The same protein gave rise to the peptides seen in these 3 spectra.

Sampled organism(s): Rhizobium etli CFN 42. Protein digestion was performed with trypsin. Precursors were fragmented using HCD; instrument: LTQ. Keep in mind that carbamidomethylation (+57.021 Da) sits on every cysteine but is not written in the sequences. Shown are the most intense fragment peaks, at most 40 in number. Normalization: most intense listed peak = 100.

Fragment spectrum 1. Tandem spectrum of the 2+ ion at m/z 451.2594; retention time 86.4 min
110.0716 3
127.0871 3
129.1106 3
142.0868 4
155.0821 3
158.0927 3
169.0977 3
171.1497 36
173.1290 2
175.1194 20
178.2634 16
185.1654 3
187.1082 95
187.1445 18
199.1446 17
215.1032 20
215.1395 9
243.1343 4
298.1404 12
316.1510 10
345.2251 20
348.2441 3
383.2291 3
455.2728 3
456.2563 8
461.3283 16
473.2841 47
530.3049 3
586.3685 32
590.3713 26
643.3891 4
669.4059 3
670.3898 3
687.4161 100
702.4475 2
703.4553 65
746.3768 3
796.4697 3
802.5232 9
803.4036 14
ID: DVTLQGLR
Conf.: 99%
Fragment matches:
110.0716 3 none
127.0871 3 none
129.1106 3 none
142.0868 4 none
155.0821 3 none
158.0927 3 y1-NH3
169.0977 3 none
171.1497 36 none
173.1290 2 none
175.1194 20 y1
178.2634 16 none
185.1654 3 none
187.1082 95 a2
187.1445 18 internal TL-CO
199.1446 17 none
215.1032 20 b2
215.1395 9 internal TL
243.1343 4 none
298.1404 12 b3-H2O
316.1510 10 b3
345.2251 20 y3
348.2441 3 none
383.2291 3 none
455.2728 3 y4-H2O
456.2563 8 y4-NH3
461.3283 16 none
473.2841 47 y4
530.3049 3 none
586.3685 32 y5
590.3713 26 none
643.3891 4 none
669.4059 3 y6-H2O
670.3898 3 y6-NH3
687.4161 100 y6
702.4475 2 none
703.4553 65 none
746.3768 3 none
796.4697 3 none
802.5232 9 none
803.4036 14 none

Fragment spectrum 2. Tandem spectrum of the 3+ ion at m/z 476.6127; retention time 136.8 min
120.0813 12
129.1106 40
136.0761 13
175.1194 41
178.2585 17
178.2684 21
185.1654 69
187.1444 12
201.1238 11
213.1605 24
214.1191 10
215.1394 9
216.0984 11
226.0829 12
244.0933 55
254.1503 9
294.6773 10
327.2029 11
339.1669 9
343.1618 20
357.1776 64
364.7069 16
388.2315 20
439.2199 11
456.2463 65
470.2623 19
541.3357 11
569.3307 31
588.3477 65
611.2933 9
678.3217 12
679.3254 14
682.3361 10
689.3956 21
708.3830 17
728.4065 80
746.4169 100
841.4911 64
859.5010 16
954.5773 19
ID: IVNELIGTISNVR
Conf.: 99%
Fragment matches:
120.0813 12 none
129.1106 40 none
136.0761 13 none
175.1194 41 y1
178.2585 17 none
178.2684 21 none
185.1654 69 a2
187.1444 12 internal TI-CO
201.1238 11 internal IS
213.1605 24 b2
214.1191 10 internal VN
215.1394 9 internal TI
216.0984 11 internal NE-CO
226.0829 12 internal NE-H2O
244.0933 55 internal NE
254.1503 9 none
294.6773 10 y5^2
327.2029 11 b3
339.1669 9 internal NEL-H2O
343.1618 20 internal VNE
357.1776 64 internal NEL
364.7069 16 y7-H2O^2
388.2315 20 y3
439.2199 11 b4-NH3
456.2463 65 b4
470.2623 19 internal NELI
541.3357 11 a5
569.3307 31 b5
588.3477 65 y5
611.2933 9 none
678.3217 12 none
679.3254 14 none
682.3361 10 none
689.3956 21 y6
708.3830 17 none
728.4065 80 y7-H2O
746.4169 100 y7
841.4911 64 y8-H2O
859.5010 16 y8
954.5773 19 y9-H2O

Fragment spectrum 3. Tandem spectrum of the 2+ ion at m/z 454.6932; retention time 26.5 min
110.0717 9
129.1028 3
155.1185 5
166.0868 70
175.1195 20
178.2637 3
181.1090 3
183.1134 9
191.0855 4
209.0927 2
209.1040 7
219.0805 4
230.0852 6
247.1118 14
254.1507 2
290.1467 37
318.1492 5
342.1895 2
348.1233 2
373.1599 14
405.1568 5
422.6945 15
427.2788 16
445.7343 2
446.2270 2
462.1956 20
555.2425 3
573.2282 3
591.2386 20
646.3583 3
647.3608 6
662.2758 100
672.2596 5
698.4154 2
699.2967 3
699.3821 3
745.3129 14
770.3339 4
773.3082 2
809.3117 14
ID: VM(ox)AEGDDR
Conf.: 99%
Fragment matches:
110.0717 9 none
129.1028 3 none
155.1185 5 none
166.0868 70 none
175.1195 20 y1
178.2637 3 none
181.1090 3 none
183.1134 9 b2-CH4SO
191.0855 4 internal M(ox)A-CO
209.0927 2 none
209.1040 7 none
219.0805 4 internal M(ox)A
230.0852 6 none
247.1118 14 b2
254.1507 2 b3-CH4SO
290.1467 37 y2
318.1492 5 b3
342.1895 2 none
348.1233 2 internal M(ox)AE
373.1599 14 y7-CH4SO^2
405.1568 5 y7^2
422.6945 15 precursor-CH4SO^2
427.2788 16 none
445.7343 2 none
446.2270 2 none
462.1956 20 y4
555.2425 3 b6-CH4SO
573.2282 3 y5-H2O
591.2386 20 y5
646.3583 3 none
647.3608 6 none
662.2758 100 y6
672.2596 5 none
698.4154 2 none
699.2967 3 none
699.3821 3 none
745.3129 14 y7-CH4SO
770.3339 4 none
773.3082 2 none
809.3117 14 y7

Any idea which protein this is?
Phosphoglucosamine mutase (glmM, Q2K4M3).

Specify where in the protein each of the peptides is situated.
DVTLQGLR (171-178), VMAEGDDR (422-429), IVNELIGTISNVR (435-447).

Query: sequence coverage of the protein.
The protein has 450 residues and they cover 29 of them (6%).